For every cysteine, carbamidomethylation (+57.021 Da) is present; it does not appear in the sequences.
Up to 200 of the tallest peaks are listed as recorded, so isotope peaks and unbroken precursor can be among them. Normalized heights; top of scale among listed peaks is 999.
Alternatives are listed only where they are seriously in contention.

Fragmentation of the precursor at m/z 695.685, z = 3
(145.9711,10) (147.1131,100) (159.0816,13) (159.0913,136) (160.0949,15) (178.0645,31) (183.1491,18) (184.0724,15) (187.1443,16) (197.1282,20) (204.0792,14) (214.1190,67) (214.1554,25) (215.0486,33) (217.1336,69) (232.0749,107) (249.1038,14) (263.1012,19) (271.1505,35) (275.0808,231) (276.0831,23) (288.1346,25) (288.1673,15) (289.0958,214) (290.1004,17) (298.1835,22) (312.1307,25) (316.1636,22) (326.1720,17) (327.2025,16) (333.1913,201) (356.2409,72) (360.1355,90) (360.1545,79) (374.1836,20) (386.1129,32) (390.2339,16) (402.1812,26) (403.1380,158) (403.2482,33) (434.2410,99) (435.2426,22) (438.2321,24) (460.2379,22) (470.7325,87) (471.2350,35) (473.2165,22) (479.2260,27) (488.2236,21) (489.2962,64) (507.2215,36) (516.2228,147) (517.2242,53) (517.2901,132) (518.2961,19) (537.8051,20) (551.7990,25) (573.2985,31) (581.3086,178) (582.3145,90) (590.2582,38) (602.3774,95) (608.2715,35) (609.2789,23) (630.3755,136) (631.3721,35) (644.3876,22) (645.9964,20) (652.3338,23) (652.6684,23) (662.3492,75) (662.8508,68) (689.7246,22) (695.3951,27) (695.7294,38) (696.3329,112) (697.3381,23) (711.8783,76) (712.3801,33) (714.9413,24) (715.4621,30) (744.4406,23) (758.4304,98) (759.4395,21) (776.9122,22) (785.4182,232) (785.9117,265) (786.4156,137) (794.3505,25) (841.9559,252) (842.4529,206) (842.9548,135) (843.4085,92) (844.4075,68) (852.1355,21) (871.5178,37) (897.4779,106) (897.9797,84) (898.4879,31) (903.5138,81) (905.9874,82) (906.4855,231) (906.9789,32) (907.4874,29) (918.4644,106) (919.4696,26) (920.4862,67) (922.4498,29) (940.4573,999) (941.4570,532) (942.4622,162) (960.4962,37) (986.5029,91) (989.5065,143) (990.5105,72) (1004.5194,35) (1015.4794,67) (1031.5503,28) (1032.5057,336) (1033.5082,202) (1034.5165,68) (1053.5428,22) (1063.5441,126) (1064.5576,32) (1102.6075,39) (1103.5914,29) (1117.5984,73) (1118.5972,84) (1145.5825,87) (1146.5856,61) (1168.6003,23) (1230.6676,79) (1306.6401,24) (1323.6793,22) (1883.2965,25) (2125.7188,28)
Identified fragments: 147.1131 = y(1), 159.0913 = Imm-W, 160.0949 = Imm-W+i, 263.1012 = FD internal, 271.1505 = RN internal, 275.0808 = b(2), 276.0831 = b(2)+i, 288.1346 = TW internal, 289.0958 = CQ internal, 290.1004 = CQ internal+i, 316.1636 = y(2)-NH3, 333.1913 = y(2), 360.1545 = PFD internal, 386.1129 = b(3)-NH3, 402.1812 = CQI internal, 403.1380 = b(3), 403.2482 = FVR internal, 434.2410 = y(3), 435.2426 = y(3)+i, 470.7325 = y(7)(2+), 471.2350 = y(7)(2+)+i, 507.2215 = PFDF internal, 516.2228 = b(4), 517.2242 = b(4)+i, 517.2901 = FVRN internal, 518.2961 = FVRN internal+i, 573.2985 = b(9)(2+), 581.3086 = y(4), 582.3145 = y(4)+i, 608.2715 = PFDFT internal, 609.2789 = PFDFT internal+i, 662.3492 = y(10)(2+), 662.8508 = y(10)(2+)+i, 711.8783 = y(11)(2+), 712.3801 = y(11)(2+)+i, 785.4182 = y(12)(2+), 794.3505 = PFDFTW internal, 841.9559 = y(13)(2+), 842.4529 = y(13)(2+)+i, 842.9548 = y(13)(2+)+2i, 843.4085 = y(6), 844.4075 = y(6)+i, 897.4779 = y(14)-NH3(2+), 897.9797 = y(14)-NH3(2+)+i, 898.4879 = y(14)-NH3(2+)+2i, 905.9874 = y(14)(2+), 918.4644 = b(7), 919.4696 = b(7)+i, 922.4498 = y(7)-H2O, 940.4573 = y(7), 941.4570 = y(7)+i, 942.4622 = y(7)+2i, 1015.4794 = b(8)-NH3, 1032.5057 = b(8), 1033.5082 = b(8)+i, 1034.5165 = b(8)+2i, 1053.5428 = y(8), 1117.5984 = a(9), 1118.5972 = a(9)+i, 1145.5825 = b(9), 1146.5856 = b(9)+i, 1323.6793 = y(10)
Candidate peptides: {"[Carbamyl]-ACQIFVRNLPFDFTWK": 0.99}
PTMs: carbamylation on the N-terminus; Calculated mass: 2084.0302 Da; Share of listed intensity explained: 66%; Order taken from the database: A1-C2, F11-D12

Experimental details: The biological material was derived from Homo sapiens. Cleaved with trypsin. Which fragmentation method? HCD.